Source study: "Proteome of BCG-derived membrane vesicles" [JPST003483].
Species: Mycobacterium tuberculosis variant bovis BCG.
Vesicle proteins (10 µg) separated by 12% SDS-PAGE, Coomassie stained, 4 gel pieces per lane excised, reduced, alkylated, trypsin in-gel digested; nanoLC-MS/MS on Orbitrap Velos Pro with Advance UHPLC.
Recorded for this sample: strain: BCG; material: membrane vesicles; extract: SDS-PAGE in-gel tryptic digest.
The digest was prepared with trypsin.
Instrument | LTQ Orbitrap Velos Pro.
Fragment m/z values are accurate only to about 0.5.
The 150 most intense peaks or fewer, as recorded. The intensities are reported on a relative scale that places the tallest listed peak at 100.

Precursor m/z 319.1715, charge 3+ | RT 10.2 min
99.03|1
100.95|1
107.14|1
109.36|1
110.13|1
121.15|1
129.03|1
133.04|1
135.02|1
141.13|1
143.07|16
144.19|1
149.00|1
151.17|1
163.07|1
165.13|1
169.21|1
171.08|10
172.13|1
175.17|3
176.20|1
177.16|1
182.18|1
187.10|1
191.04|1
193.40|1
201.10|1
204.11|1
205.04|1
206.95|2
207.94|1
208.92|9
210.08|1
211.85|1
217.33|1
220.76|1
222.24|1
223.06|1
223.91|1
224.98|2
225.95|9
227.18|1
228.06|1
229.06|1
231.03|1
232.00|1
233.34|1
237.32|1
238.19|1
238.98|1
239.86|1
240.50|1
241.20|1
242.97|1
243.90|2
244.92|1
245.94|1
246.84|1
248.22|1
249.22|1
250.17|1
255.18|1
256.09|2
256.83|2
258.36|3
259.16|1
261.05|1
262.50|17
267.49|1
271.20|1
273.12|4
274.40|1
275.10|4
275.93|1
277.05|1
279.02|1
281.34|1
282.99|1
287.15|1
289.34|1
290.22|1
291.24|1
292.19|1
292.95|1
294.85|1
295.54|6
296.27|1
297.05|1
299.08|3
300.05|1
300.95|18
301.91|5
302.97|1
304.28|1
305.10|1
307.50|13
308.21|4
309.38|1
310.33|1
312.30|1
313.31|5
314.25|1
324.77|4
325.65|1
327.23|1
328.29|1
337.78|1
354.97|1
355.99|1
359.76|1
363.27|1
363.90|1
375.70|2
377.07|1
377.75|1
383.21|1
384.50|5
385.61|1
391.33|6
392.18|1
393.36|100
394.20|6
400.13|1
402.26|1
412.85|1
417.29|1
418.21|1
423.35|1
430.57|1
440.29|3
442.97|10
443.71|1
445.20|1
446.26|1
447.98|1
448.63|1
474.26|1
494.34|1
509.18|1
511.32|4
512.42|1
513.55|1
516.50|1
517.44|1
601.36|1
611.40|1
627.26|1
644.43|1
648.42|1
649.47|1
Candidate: AVHHAQHR [firm, 99%]
Precursor mass error: +3.2 ppm
Matched intensity: 52%
Backbone bonds with an ion: 6 of 7
Protein match: Acyl-CoA dehydrogenase (fadE8, A0A655AFW7)
Observed mass: 954.493 Da
Identified fragments:
- a2, 143.07
- b2, 171.08
- y1, 175.17
- y6(3+), 262.50
- b3, 308.21
- y5(2+), 324.77
- b7(2+), 391.33
- y6(2+), 393.36
- y3, 440.29
- y7(2+), 442.97
- y4, 511.32
- y4 iso1, 512.42